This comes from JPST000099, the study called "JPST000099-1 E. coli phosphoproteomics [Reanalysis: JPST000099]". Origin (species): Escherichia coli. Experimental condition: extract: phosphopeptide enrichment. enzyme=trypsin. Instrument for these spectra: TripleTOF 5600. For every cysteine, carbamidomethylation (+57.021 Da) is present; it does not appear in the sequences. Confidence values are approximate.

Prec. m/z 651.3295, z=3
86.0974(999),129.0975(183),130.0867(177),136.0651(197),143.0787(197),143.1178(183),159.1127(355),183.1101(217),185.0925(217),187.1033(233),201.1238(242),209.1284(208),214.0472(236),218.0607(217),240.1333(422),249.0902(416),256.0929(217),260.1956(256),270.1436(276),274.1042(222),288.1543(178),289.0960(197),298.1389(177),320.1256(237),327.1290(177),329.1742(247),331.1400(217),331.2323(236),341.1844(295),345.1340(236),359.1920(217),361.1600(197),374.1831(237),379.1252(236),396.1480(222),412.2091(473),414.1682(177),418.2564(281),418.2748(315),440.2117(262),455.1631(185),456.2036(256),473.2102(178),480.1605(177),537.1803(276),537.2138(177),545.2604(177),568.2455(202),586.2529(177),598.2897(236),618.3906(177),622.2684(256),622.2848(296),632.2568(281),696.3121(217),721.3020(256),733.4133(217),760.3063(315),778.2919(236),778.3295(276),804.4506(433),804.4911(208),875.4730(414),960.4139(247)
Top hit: TM(ox)ACGIAGLSVAADSLSAIK, secure, 99%
Theoretical neutral mass: 1950.9754 Da | Precursor error: -4.5 ppm | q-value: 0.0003 | Source protein: Formate acetyltransferase 1 (pflB, P09373) | Precursor neutral mass: 1950.967 Da | Order taken from the database: T1-M2, I6-A7, L9-V11, S15-S17, I19-K20
Fragment ions:
- 86.0974: immonium L/I
- 130.0867: y1-NH3
- 185.0925: b2-CH4SO
- 201.1238: y4-NH3^2
- 249.0902: b2
- 256.0929: internal-ADS-H2O
- 260.1956: y2
- 270.1436: internal-SLS-H2O
- 274.1042: internal-ADS
- 288.1543: internal-SLS
- 289.0960: internal-ACG
- 320.1256: b3
- 331.2323: y3
- 359.1920: internal-SLSA
- 480.1605: b4
- 537.1803: b5
- 618.3906: y6
- 632.2568: b6-H2O
- 721.3020: b7
- 733.4133: y7
- 760.3063: b8-H2O
- 778.3295: b8
- 804.4506: y8
- 875.4730: y9
- 960.4139: b10-H2O